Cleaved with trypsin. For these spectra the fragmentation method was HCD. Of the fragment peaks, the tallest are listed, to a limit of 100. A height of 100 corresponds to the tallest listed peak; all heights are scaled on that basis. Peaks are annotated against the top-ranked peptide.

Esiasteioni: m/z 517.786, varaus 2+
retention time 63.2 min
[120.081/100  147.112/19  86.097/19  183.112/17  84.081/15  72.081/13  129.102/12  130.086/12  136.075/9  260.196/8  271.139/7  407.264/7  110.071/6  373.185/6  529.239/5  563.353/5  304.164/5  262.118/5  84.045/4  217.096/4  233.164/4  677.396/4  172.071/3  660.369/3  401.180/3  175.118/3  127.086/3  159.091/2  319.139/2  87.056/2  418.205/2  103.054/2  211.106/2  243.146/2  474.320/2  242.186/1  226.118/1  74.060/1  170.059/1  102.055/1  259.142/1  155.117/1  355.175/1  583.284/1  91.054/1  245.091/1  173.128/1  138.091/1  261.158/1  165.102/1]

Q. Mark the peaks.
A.
ion	m/z
y1	147.11
y2	260.20
y3	407.26
y5	563.35
y6	677.40
b2	211.11
b5	529.24
y1-H2O	129.10
y1-NH3	130.09
y2-H2O	242.19
y6-NH3	660.37
a1	84.05
a2	183.11
int(NG)	172.07
int(FL-CO)	233.16
int(FL)	261.16
int(FN)	262.12
int(NGV)	271.14
int(GVF)	304.16
int(FNG)	319.14
int(VFNG)	418.21
imm V	72.08
imm K-NH3	84.08
imm L/I	86.10
imm N	87.06
imm F	120.08

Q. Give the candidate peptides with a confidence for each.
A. (-17.03)-QVFNGVFLK [confident, 99%]

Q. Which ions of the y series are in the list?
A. y1, y2, y3, y5 and y6.

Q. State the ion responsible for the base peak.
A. The signal at m/z 120.081 corresponds to imm F, namely the immonium ion of phenylalanine.